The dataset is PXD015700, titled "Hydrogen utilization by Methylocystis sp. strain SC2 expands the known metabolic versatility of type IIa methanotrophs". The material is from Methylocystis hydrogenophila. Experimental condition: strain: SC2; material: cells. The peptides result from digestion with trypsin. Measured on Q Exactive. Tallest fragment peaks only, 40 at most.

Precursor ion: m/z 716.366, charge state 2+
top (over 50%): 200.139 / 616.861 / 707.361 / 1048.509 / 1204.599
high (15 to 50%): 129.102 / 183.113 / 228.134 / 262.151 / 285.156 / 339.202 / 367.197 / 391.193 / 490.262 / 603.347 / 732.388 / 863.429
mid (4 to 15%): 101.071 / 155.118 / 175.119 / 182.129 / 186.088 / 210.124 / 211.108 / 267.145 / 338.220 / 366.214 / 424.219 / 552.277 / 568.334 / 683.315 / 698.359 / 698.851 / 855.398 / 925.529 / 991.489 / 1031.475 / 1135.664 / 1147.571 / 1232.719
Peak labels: [(175.119, "y1 +R"), (262.151, "y2 +S"), (391.193, "y3 +E"), (490.262, "y4 +V"), (603.347, "y5 +I"), (732.388, "y6 +E"), (863.429, "y7 +M"), (991.489, "y8 +Q"), (1048.509, "y9 +G"), (1147.571, "y10 +V"), (1204.599, "y11 +G"), (228.134, "b2 +QV"), (285.156, "b3 +G"), (1031.475, "y9-NH3"), (210.124, "b2-H2O"), (211.108, "b2-NH3"), (267.145, "b3-H2O"), (366.214, "b4-H2O"), (367.197, "b4-NH3"), (424.219, "b5-NH3"), (552.277, "b6-NH3"), (683.315, "b7-NH3"), (101.071, "a1"), (200.139, "a2"), (707.361, "precursor-H2O^2"), (186.088, "internal GQ")]
Leading candidate: QVGVGQMEIVESR
Confidence in the match: high, 99%
Modified residues: none; Molecular formula: C59H102N18O21S; Cleavages seen: 11 of 12; Neutral mass: 1430.717 Da; Order taken from the database: Q1-V2